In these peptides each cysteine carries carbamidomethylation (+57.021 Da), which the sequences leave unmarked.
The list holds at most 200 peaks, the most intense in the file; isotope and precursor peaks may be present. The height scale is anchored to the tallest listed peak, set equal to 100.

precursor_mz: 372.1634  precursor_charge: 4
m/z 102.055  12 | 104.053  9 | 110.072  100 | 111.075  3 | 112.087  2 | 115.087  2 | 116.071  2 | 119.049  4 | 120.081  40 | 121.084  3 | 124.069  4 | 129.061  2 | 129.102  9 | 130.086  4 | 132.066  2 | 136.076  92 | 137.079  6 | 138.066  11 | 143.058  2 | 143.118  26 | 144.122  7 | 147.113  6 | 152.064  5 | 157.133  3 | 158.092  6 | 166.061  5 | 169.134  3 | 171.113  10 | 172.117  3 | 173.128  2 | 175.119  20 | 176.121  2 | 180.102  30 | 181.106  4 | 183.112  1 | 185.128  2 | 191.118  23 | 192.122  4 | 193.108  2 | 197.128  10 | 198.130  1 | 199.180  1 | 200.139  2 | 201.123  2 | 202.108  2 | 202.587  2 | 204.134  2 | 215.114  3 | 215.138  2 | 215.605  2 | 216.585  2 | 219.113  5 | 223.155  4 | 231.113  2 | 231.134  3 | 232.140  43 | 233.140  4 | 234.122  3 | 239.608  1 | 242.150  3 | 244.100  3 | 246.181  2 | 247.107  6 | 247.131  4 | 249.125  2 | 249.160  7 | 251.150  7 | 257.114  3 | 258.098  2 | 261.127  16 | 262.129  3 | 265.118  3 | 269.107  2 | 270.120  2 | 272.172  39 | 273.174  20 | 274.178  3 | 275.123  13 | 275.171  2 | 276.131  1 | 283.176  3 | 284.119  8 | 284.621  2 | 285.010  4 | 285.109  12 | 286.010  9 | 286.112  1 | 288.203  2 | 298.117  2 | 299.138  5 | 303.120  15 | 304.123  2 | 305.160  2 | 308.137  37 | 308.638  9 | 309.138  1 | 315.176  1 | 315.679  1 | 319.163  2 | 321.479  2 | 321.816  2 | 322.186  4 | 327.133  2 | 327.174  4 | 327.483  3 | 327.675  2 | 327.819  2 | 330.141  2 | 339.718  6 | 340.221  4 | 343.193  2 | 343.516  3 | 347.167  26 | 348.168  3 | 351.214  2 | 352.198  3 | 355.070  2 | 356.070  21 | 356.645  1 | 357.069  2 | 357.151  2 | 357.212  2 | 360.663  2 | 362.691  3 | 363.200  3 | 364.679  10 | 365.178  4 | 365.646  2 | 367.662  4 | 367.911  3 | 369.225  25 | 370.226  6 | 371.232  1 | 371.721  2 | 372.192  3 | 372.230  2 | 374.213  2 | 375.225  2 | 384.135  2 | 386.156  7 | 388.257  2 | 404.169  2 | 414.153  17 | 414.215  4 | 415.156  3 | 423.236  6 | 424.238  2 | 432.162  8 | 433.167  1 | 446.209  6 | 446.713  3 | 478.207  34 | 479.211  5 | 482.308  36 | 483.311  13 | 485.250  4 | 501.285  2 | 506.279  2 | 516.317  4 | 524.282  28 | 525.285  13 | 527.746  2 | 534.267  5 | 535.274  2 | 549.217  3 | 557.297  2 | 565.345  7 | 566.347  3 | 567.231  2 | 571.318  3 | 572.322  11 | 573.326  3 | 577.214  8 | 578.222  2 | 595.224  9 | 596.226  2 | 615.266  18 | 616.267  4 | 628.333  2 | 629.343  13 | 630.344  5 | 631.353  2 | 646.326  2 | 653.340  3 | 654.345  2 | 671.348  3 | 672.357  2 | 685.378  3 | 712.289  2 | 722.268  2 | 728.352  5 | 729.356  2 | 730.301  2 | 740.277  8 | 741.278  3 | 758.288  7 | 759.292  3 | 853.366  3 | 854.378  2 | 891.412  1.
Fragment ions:
  175.119 y1
  232.140 y2
  347.167 y3
  478.207 y4
  239.608 y4^2
  615.266 y5
  308.137 y5^2
  728.352 y6
  364.679 y6^2
  891.412 y7
  446.209 y7^2
  527.746 y8^2
  166.061 b1
  303.120 b2
  152.064 b2^2
  432.162 b3
  216.585 b3^2
  595.224 b4
  298.117 b4^2
  758.288 b5
  158.092 y1-NH3
  215.114 y2-NH3
  330.141 y3-NH3
  285.109 b2-H2O
  143.058 b2-H2O^2
  414.153 b3-H2O
  577.214 b4-H2O
  740.277 b5-H2O
  853.366 b6-H2O
  138.066 a1
  275.123 a2
  404.169 a3
  567.231 a4
  367.662 precursor-H2O^4
  223.155 internal-LH-CO
  251.150 internal-LH
  269.107 internal-HM
  299.138 internal-YY-CO
  327.133 internal-YY
  384.135 internal-HMD
  414.215 internal-YLH
  102.055 Imm-E
  104.053 Imm-M
  110.072 Imm-H
  112.087 Imm-R-NH3
  136.076 Imm-Y
  111.075 Imm-H isotope
  137.079 Imm-Y isotope
  176.121 y1 isotope
  286.112 b2-H2O isotope
  304.123 b2 isotope
  308.638 y5^2 isotope
  309.138 y5^2 2nd isotope
  348.168 y3 isotope
  365.178 y6^2 isotope
  367.911 precursor-H2O^4 isotope
  415.156 b3-H2O isotope
  433.167 b3 isotope
  446.713 y7^2 isotope
  479.211 y4 isotope
  578.222 b4-H2O isotope
  596.226 b4 isotope
  616.267 y5 isotope
  729.356 y6 isotope
  741.278 b5-H2O isotope
  759.292 b5 isotope
Best candidate: (fo)-HHEYYLHMDGR [85%]
Mods: formylation on the N-terminus
Formula: C65H88N20O19S
Calculated mass: 1484.6255 Da
Share of listed intensity explained: 48%
Cleavages seen: 10 of 10
From protein: ATP-binding cassette sub-family D member 3 (Abcd3, P55096)
Measured neutral mass: 1484.624 Da

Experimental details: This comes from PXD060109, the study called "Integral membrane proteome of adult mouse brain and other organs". Source organism: Mus musculus. The sample: genotype: wild type; material: kidney; extract: integral membrane fraction (carbonate-extracted); time: adult. Protease: trypsin.